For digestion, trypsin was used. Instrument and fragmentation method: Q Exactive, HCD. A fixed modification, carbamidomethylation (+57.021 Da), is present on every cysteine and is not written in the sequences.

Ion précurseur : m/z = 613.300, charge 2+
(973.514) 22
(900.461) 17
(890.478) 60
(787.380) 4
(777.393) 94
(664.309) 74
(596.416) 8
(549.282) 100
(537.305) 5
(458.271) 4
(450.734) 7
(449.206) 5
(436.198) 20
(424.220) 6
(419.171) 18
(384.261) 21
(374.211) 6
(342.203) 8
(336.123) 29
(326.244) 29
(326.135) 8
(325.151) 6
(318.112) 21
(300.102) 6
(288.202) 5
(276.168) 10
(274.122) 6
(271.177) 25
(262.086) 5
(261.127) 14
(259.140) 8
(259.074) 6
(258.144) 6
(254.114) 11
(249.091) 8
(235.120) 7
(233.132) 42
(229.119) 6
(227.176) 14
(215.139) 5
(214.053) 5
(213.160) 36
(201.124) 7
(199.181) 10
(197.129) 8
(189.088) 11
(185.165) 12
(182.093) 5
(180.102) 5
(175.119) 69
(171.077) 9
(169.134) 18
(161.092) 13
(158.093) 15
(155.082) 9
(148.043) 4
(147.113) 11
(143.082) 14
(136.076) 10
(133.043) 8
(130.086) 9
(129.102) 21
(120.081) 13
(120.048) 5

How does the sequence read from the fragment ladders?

Charge 2+ and m/z 613.300 put the neutral mass of the precursor at 1224.585 Da.

The y series goes from the C-terminus, and its starting value is water plus a proton (19.018):
y1 175.119: +156.101 = R
y2 276.168: +101.049 = T
y3 436.198: +160.030 = C(+57.02)
y4 549.282: +113.084 = L/I
y5 664.309: +115.027 = D
y6 777.393: +113.084 = L/I
y7 890.478: +113.085 = L/I
Gap from the last y ion to MH+: 335.11 = an unread stretch

We read the b series from the N-terminus, starting from a proton (1.007):
b2 189.088: +188.081 = a mass that would fit G + M, or S + T
b3 336.123: +147.035 = M(+15.99)
b4 449.206: +113.083 = L/I

So far the sequence reads [gap 188.081]M[Oxidation]LLDLCTR, with masses in place of the unread parts. Read L as L or I.

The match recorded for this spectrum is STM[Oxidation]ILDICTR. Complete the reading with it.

ST weighs 188.080, for the gap of 188.081.
Peptide mass: 1224.584 Da (calculated).

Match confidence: 0.99
Peaks accounted for: 549.282 y4, 777.393 y6, 664.309 y5, 175.119 y1, 890.478 y7, 233.132 int M[Oxidation]I-CO, 336.123 b3, 973.514 y8-CH4SO, 318.112 b3-H2O, 436.198 y3, 419.171 y3-NH3, 158.093 y1-NH3, 227.176 int IL, 261.127 int M[Oxidation]I, 161.092 a2, 189.088 b2, 276.168 y2, 199.181 int IL-CO, 171.077 b2-H2O, 249.091 int TM[Oxidation], 342.203 int ILD, 259.140 y2-NH3, 133.043 C(cam) immonium, 201.124 int LD-CO, 229.119 int LD, 374.211 int M[Oxidation]IL, 274.122 int IC, 262.086 int CT, 449.206 b4